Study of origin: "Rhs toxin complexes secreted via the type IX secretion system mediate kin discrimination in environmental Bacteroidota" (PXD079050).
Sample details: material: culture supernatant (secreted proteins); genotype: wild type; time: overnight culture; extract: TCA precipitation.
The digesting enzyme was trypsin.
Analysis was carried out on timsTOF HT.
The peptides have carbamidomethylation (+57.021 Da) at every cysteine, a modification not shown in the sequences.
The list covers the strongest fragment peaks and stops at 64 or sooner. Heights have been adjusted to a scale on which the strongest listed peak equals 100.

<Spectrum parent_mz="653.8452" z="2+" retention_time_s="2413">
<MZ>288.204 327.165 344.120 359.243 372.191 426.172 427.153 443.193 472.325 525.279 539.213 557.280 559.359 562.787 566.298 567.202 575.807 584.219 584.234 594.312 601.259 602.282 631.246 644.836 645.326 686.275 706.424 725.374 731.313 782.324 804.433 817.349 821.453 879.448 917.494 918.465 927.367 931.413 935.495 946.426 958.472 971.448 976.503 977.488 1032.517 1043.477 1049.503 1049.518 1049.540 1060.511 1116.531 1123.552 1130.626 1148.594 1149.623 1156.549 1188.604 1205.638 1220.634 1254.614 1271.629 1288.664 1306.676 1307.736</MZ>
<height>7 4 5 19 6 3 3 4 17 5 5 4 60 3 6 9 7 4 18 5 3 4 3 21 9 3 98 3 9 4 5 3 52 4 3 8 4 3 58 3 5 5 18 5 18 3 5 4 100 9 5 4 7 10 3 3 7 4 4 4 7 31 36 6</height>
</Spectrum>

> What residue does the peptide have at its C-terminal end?
Arginine (R).

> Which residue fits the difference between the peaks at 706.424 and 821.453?
The gap amounts to 115.029; the matching residue is aspartate (D) at residue mass 115.027.

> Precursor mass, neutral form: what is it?
Neutral mass = 2 × (m/z − 1.00728) = 1305.676 Da.

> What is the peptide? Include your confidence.
TGVNNDFSIALR, confident

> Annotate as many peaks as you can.
288.204: y2 +LR | 359.243: y3 +A | 472.325: y4 +I | 559.359: y5 +S | 706.424: y6 +F | 821.453: y7 +D | 935.495: y8 +N | 1049.540: y9 +N | 525.279: y9++ | 1148.594: y10 +V | 1205.638: y11 +G | 372.191: b4 | 601.259: b6 +ND | 804.433: y7-NH3 | 917.494: y8-H2O | 918.465: y8-NH3 | 1032.517: y9-NH3 | 566.298: y10-NH3++ | 1188.604: y11-NH3 | 594.312: y11-H2O++ | 584.234: b6-NH3 | 817.349: b8-H2O | 931.413: b9-NH3 | 644.836: p-H2O++ | 645.326: p-NH3++ | 1306.676: p | 344.120: internal NND | 443.193: internal VNND

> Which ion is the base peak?
m/z 1049.540 is due to y9, that is, the last 9 residues (NNDFSIALR), charge 1+.